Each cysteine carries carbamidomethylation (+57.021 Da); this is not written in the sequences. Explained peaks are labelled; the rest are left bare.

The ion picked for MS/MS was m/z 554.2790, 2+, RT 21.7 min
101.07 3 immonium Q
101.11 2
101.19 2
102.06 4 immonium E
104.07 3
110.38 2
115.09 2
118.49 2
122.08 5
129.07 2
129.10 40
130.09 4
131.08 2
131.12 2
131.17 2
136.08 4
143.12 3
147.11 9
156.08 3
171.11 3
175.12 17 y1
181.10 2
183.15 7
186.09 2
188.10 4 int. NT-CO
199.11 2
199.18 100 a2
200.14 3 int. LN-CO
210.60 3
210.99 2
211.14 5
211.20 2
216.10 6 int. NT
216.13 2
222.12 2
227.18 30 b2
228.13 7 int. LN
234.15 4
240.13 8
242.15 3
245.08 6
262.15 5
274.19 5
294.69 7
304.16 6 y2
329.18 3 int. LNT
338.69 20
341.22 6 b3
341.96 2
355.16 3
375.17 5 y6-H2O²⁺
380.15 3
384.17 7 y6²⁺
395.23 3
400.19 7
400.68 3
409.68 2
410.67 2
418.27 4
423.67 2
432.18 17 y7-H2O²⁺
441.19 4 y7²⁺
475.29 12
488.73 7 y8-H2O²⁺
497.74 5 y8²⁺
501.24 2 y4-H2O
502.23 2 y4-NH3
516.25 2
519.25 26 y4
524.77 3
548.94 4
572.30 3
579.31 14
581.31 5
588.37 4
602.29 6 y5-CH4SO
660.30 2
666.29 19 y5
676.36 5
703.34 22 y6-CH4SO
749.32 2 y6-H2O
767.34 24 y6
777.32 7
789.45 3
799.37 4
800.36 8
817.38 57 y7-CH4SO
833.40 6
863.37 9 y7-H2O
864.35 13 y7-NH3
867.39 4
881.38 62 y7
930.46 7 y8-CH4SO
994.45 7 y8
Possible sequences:
#1 LLNTM(ox)SQER (prob. 0.99)
Modifications: oxidation on M5
Calculated monoisotopic mass: 1106.5390 Da
Mass error: +4.0 ppm
Cleavages seen: 7 of 8
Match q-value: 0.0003

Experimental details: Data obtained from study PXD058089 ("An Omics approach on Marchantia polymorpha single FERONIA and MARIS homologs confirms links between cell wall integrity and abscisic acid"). Organism: Marchantia polymorpha. Experimental condition: run type: fraction series; material: thallus with rhizoids; pooled conditions: Tak-1, Tak-2, Mpfer-1, Mpmri-1; extract: strong cation exchange fractionation; fraction: SCX fraction 6. Proteolysis was carried out with trypsin. For these measurements the instrument was Q Exactive Plus and fragmentation was done by HCD.